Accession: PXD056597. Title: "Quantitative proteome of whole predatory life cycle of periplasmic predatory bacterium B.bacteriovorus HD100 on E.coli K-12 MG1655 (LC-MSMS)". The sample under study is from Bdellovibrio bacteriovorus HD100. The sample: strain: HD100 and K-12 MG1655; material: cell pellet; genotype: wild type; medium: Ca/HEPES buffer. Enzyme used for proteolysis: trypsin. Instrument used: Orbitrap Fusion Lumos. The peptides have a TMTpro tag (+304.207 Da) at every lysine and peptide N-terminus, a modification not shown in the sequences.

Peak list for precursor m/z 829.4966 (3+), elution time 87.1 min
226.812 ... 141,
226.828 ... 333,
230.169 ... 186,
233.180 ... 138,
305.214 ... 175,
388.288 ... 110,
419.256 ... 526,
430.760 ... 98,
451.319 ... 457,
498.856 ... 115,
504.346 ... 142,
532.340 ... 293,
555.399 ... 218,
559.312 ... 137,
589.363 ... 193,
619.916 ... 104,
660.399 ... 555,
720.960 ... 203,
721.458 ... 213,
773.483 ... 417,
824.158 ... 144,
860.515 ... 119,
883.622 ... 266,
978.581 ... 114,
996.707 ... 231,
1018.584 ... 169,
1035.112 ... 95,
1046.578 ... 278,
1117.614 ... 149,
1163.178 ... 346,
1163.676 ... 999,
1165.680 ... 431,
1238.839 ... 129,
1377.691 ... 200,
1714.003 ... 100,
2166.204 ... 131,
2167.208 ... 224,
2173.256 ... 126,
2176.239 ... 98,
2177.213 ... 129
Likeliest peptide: NIGAISADAMEILKK
Chance of being right: 99%
PTMs: only the fixed ones
Elemental formula: C92[13C]21H195N21[15N]6O31S
Theoretical neutral mass: 2485.4760 Da
Precursor error: -3.2 ppm
Bonds covered: 13 of 14
From protein: Regulator protein pilR (pilR, Q6MMW0)
Species: Bdellovibrio bacteriovorus
Precursor neutral mass: 2485.468 Da
Peak annotations: 305.214 = intact tag; 419.256 = b1; 451.319 = y1; 498.856 = y3++; 504.346 = a2; 532.340 = b2; 555.399 = y4++; 589.363 = b3; 619.916 = y5++; 660.399 = b4; 720.960 = y7++; 721.458 = y7++ M+1; 773.483 = b5; 860.515 = b6; 883.622 = y2; 996.707 = y3; 1018.584 = b14++; 1046.578 = b8; 1117.614 = b9; 1238.839 = y5; 1377.691 = b11; 1714.003 = y10